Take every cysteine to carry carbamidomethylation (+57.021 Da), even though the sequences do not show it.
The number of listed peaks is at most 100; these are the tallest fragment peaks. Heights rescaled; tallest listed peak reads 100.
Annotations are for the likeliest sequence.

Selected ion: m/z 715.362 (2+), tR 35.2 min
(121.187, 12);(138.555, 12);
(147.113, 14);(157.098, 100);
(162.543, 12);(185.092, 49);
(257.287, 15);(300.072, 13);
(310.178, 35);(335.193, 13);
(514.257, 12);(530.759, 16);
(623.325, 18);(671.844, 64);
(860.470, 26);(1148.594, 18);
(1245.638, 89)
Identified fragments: 147.11 -> y1 | 335.19 -> y3 | 860.47 -> y8 | 1148.59 -> y11 | 1245.64 -> y12 | 623.33 -> y12^2+ | 671.84 -> y13^2+ | 185.09 -> b2 | 157.10 -> a2
Call: SPPSNSPITDVTSK
P(correct): 90%
Modifications: none
Formula: C60H100N16O24
Calculated mass: 1428.7096 Da
Matched intensity: 75%
Backbone bonds with an ion: 6 of 13
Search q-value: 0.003
Taxon: Aspergillus oryzae
Order not fixed by the main ion series: S4-S6, P7-V11, T12-S13

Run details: The study's record names Lathyrus oleraceus and Aspergillus oryzae RIB40. The study asks how spore inoculum size affects solid-state fermentation of whole yellow pea by Aspergillus oryzae, grown for 7 days. Aqueous extracts of colonized peas from different inoculum sizes were compared by secretome proteomics, alongside enzyme assays, colonization, biomass loss and sporulation. Experimental condition: material: aqueous extract of colonized pea; time: 7 days; medium: whole yellow pea (solid-state fermentation). The digestion used trypsin. Measurements were performed with Orbitrap Exploris 480 as the instrument.